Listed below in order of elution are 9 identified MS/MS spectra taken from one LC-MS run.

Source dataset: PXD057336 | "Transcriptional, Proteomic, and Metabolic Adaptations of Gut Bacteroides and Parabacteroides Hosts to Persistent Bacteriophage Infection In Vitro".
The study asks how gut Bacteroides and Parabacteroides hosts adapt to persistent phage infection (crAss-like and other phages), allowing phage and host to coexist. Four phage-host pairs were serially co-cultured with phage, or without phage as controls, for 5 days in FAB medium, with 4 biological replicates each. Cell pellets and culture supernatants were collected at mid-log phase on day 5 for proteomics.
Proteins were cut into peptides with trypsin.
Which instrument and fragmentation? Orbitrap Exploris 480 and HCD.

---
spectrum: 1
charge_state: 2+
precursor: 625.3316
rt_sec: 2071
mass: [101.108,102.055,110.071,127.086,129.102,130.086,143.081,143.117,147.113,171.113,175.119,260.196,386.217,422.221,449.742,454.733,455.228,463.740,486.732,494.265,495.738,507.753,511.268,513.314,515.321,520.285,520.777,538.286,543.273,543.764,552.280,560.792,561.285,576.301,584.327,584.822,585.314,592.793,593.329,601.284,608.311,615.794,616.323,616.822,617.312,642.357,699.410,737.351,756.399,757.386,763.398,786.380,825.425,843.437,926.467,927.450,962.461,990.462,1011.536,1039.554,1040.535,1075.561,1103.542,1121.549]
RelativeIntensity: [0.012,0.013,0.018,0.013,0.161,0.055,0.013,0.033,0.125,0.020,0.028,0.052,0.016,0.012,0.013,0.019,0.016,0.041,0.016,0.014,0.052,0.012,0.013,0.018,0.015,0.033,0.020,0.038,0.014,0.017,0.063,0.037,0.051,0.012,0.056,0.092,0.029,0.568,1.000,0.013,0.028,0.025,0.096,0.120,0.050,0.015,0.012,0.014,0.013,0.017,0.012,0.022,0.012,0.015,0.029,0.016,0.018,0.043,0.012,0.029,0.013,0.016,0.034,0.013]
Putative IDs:
1. KLRDENSM(ox)LK	0.99
Fragment ions: a1 = 101.108, imm E = 102.055, y1-H2O = 129.102, y1-NH3 = 130.086, y1 = 147.113, y2 = 260.196, b7(2+) = 422.221, b8-H2O(2+) = 486.732, y4 = 494.265, b8(2+) = 495.738, b4 = 513.314, b9-H2O(2+) = 543.273, b9-NH3(2+) = 543.764, b9(2+) = 552.280, y9(2+) = 561.285, precursor-CH4SO(2+) = 593.329, y5 = 608.311, precursor-H2O(2+) = 616.323, precursor-NH3(2+) = 616.822, b5 = 642.357, y6 = 737.351, b6 = 756.399, b7-H2O = 825.425, b7 = 843.437, b8-CH4SO = 926.467, b8 = 990.462, b9-CH4SO = 1039.554, a9 = 1075.561, b9 = 1103.542, y9 = 1121.549

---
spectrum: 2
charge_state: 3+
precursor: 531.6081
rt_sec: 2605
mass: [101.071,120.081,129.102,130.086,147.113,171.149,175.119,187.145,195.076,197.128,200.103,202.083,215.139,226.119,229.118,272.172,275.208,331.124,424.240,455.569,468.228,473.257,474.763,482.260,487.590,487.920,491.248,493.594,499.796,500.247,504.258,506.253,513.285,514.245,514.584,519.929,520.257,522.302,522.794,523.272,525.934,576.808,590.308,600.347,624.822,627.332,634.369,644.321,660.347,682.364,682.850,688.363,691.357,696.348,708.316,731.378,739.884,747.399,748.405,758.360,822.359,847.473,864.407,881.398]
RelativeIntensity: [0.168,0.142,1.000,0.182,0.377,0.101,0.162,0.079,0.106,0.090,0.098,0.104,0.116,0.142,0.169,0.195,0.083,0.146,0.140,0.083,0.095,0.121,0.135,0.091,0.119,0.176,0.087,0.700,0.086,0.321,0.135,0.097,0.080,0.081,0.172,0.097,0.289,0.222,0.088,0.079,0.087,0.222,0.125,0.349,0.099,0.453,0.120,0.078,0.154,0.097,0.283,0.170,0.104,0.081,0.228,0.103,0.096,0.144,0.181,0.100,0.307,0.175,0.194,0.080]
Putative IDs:
1. NPQTGAFDKDMLKK	0.99
Fragment ions: imm Q = 101.071, imm F = 120.081, y1-H2O = 129.102, y1-NH3 = 130.086, y1 = 147.113, b2-NH3 = 195.076, y2 = 275.208, y13(3+) = 493.594, precursor-NH3(3+) = 525.934, y10(2+) = 576.808, y11(2+) = 627.332, y12-NH3(2+) = 682.850, y12(2+) = 691.357, y13-NH3(2+) = 731.378, y13(2+) = 739.884

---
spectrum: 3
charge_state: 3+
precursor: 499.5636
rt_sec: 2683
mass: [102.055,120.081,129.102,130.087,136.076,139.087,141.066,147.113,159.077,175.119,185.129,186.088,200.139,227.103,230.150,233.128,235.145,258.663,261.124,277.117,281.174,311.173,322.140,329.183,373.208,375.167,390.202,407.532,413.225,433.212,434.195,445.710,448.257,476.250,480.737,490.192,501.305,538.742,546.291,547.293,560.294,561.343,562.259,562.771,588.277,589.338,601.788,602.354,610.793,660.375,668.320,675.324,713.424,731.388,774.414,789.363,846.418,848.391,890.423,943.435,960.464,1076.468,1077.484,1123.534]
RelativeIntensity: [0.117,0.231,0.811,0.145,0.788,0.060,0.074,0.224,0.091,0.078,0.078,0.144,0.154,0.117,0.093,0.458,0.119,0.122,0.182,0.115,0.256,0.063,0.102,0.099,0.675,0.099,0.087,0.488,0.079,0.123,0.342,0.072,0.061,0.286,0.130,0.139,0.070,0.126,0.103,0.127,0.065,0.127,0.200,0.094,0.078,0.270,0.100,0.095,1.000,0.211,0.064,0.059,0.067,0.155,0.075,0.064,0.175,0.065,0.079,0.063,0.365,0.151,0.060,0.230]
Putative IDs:
1. TGYVGETNDFTHR	0.99
Fragment ions: imm E = 102.055, imm F = 120.081, imm Y = 136.076, b2-H2O = 141.066, b2 = 159.077, y1 = 175.119, b3 = 322.140, y3 = 413.225, y7(2+) = 445.710, y9(2+) = 538.742, y4 = 560.294, y10(2+) = 588.277, y5 = 675.324, y6 = 789.363, y9 = 1076.468
Likely interfering peptide: AKEFIANPYNDETKPEK/4 at m/z 499.25, with y1 = 147.113, b2 = 200.139, b3 = 329.183, y3 = 373.208, b4 = 476.250, y4 = 501.305, b5 = 589.338, y5 = 602.354, b6 = 660.375, b7 = 774.414, y7 = 846.418, y8 = 960.464, y9 = 1123.534

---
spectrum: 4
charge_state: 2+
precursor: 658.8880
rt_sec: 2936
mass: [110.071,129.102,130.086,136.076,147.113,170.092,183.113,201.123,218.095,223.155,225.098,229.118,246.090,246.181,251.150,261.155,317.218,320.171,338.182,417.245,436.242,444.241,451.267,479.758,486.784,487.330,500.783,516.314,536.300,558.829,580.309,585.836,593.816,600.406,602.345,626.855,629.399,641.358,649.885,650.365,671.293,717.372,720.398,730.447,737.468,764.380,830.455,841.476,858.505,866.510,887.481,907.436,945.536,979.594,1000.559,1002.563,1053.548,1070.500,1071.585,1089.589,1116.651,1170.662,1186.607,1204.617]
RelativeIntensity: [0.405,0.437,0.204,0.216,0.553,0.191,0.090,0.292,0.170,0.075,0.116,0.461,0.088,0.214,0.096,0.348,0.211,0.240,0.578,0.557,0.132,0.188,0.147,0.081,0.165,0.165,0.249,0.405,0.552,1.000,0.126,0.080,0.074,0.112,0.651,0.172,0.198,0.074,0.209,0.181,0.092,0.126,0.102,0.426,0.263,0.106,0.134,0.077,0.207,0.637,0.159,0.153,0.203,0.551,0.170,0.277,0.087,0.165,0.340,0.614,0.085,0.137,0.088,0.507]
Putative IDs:
1. ISHIEHLGIAVK	0.99
Fragment ions: imm H = 110.071, y1-H2O = 129.102, y1-NH3 = 130.086, y1 = 147.113, b2-H2O = 183.113, b2 = 201.123, int(HI-CO) = 223.155, int(SH) = 225.098, y2 = 246.181, int(HI) = 251.150, y3 = 317.218, b3-H2O = 320.171, b3 = 338.182, b8(2+) = 444.241, b4 = 451.267, b9(2+) = 500.783, b10(2+) = 536.300, y10(2+) = 558.829, b5 = 580.309, b11(2+) = 585.836, y6 = 600.406, y11(2+) = 602.345, precursor-H2O(2+) = 649.885, b6 = 717.372, y7 = 737.468, b7 = 830.455, y8 = 866.510, b8 = 887.481, y9 = 979.594, b9 = 1000.559, b10 = 1071.585, y10 = 1116.651, b11 = 1170.662
Likely interfering peptide: IDSGSQTIVGVNK/2 at m/z 659.35, with b2 = 229.118, y2 = 261.155, y4 = 417.245, y5 = 516.314, y6 = 629.399, y7 = 730.447, y8 = 858.505, y9 = 945.536, y10 = 1002.563, y11 = 1089.589, y12 = 1204.617

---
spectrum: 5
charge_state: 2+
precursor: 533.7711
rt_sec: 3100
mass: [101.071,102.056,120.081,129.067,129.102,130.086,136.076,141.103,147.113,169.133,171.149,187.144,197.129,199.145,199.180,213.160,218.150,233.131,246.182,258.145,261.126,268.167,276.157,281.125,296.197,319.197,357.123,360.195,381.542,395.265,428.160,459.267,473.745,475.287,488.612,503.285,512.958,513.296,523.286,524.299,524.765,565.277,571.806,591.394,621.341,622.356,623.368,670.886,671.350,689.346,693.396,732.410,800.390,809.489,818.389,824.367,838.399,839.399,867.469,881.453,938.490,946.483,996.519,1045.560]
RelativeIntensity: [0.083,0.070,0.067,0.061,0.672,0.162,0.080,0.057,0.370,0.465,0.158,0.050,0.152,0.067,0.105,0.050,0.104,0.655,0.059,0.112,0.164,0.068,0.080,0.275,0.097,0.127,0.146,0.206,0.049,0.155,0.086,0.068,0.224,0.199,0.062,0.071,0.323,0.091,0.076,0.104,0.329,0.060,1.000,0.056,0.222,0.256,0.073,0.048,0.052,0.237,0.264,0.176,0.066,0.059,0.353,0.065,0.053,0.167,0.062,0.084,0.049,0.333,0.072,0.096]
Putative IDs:
1. QGGMAFGVTAK	0.99
Fragment ions: a1 = 101.071, imm F = 120.081, y1-H2O = 129.102, y1-NH3 = 130.086, y1 = 147.113, y2 = 218.150, int(GVT) = 258.145, y3 = 319.197, b4-NH3 = 357.123, b5-NH3 = 428.160, y5 = 475.287, precursor-H2O(2+) = 524.765, y6 = 622.356, y7 = 693.396, y9 = 881.453
Likely interfering peptide: M(ox)IVVPVKEGENIEK/3 at m/z 534.29, with b2 = 261.126, y2 = 276.157, b3 = 360.195, y4 = 503.285, y6 = 689.346, y7 = 818.389, y8 = 946.483

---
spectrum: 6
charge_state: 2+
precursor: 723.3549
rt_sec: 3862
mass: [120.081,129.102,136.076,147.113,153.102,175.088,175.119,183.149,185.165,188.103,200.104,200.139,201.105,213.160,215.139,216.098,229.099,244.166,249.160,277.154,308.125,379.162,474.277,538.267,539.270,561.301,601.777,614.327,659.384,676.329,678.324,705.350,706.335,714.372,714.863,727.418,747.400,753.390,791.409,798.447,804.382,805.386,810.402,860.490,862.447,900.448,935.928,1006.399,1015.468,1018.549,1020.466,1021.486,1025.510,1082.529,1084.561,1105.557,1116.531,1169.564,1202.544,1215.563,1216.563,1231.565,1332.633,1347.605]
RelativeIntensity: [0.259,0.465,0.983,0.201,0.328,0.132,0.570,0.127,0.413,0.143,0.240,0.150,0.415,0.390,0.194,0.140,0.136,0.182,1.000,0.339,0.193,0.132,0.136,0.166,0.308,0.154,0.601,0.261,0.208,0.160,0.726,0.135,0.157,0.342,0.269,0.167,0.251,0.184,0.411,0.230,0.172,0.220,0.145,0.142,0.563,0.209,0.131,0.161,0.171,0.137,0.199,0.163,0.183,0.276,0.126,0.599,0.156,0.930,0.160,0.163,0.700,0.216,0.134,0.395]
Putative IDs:
1. IYSGYALGM(ox)GIER	0.99
Fragment ions: imm Y = 136.076, y1 = 175.119, a2 = 249.160, b2 = 277.154, int(YSG) = 308.125, int(SGYA) = 379.162, y6-CH4SO = 614.327, y6 = 678.324, y7 = 791.409, y8-CH4SO = 798.447, y8 = 862.447, y9 = 1025.510, y10 = 1082.529, y11 = 1169.564, y12 = 1332.633

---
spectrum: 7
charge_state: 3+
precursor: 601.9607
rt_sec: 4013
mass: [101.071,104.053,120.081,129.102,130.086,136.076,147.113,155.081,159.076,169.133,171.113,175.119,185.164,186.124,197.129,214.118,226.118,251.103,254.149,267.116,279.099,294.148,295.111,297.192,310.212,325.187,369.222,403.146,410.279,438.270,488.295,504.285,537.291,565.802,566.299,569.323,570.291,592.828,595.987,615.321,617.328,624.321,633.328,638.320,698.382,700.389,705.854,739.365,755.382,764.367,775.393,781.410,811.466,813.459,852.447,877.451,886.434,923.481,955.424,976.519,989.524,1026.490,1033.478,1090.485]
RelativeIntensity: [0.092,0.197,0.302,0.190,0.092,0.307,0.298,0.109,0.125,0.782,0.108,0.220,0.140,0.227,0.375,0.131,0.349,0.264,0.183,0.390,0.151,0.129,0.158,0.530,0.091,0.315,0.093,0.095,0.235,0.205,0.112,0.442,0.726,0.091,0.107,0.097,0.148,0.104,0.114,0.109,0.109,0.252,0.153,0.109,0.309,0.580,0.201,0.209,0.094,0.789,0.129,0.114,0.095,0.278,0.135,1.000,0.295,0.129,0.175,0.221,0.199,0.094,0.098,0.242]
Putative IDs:
1. MYVYPSHDIPSPIER	0.90
Fragment ions: imm M = 104.053, imm Y = 136.076, y1 = 175.119, a2 = 267.116, b2 = 295.111, y11-H2O(2+) = 615.321, y11(2+) = 624.321, y6 = 698.382, y12(2+) = 705.854, y13(2+) = 755.382, y7 = 811.466
Likely interfering peptide: AGPVLMEPIM(ox)K/2 at m/z 601.32, with y1 = 147.113, b3 = 226.118, y2 = 294.148, b4 = 325.187, b5 = 438.270, y4 = 504.285, y5 = 633.328, y6 = 764.367, y7 = 877.451, y8 = 976.519

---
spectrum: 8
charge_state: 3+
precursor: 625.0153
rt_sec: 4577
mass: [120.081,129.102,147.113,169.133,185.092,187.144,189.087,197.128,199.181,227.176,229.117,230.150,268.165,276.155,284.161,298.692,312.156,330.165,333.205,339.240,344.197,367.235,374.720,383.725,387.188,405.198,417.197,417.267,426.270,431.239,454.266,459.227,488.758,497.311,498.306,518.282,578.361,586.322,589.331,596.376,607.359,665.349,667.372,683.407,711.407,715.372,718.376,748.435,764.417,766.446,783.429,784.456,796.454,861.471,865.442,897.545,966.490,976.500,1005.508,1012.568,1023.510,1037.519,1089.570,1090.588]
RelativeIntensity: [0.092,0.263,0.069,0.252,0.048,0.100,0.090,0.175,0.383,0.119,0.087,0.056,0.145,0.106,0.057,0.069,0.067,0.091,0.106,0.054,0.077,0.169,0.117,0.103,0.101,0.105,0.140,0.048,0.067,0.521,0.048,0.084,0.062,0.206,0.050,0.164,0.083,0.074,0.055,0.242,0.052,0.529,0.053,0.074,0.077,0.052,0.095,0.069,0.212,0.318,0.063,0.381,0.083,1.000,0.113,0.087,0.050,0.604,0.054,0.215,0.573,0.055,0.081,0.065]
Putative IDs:
1. KTPVAVSTIDPVFIEEK	0.99
Fragment ions: imm F = 120.081, y1-H2O = 129.102, y1 = 147.113, int(PV-CO) = 169.133, int(ST) = 189.087, int(PV) = 197.128, int(ID) = 229.117, b2 = 230.150, int(PVA) = 268.165, y2 = 276.155, b6(2+) = 298.692, int(DPV) = 312.156, int(TID) = 330.165, b7-H2O(2+) = 333.205, int(PVF) = 344.197, int(PVAV) = 367.235, b8-H2O(2+) = 383.725, y3-H2O = 387.188, y3 = 405.198, int(STID) = 417.197, b4 = 426.270, y7(2+) = 431.239, int(PVAVS) = 454.266, int(DPVF) = 459.227, y8(2+) = 488.758, b5 = 497.311, y4 = 518.282, b6-H2O = 578.361, int(PVFIE) = 586.322, b6 = 596.376, y5 = 665.349, b7 = 683.407, y6 = 764.417, b8-H2O = 766.446, b8 = 784.456, y7 = 861.471, b9 = 897.545, y8 = 976.500, b10 = 1012.568
Likely interfering peptide: IIGTFEEITAR/2 at m/z 625.35, with b2 = 227.176, y5 = 589.331, y6 = 718.376, y7 = 865.442, y8 = 966.490, y9 = 1023.510

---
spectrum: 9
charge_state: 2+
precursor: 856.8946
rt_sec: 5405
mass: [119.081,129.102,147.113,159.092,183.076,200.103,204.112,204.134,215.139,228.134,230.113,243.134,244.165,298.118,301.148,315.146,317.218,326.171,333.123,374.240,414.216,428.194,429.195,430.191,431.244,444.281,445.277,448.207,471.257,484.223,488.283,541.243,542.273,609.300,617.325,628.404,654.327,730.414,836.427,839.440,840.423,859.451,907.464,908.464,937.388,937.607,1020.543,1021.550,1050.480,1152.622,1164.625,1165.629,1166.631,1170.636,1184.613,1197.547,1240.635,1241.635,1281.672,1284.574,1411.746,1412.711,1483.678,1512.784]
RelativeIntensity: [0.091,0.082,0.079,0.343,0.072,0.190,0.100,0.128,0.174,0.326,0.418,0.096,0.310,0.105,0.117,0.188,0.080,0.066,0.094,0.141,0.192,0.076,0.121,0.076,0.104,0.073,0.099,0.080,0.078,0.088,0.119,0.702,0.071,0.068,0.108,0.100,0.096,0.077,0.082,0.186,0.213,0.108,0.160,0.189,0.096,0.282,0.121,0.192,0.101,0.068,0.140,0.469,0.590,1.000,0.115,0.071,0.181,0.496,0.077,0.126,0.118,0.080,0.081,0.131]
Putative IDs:
1. TQAQSFINDIM(ox)DDAK	0.90
Fragment ions: y1-H2O = 129.102, y1 = 147.113, b2 = 230.113, b3 = 301.148, y4-H2O = 430.191, y4 = 448.207, y8 = 937.388, y9 = 1050.480, y10 = 1197.547, y11 = 1284.574, y13 = 1483.678
Likely interfering peptide: AQTGIGYLAQEASVFR/2 at m/z 855.94, with b2 = 200.103, b5 = 471.257, y7 = 836.427, y8 = 907.464, y9 = 1020.543, y11 = 1240.635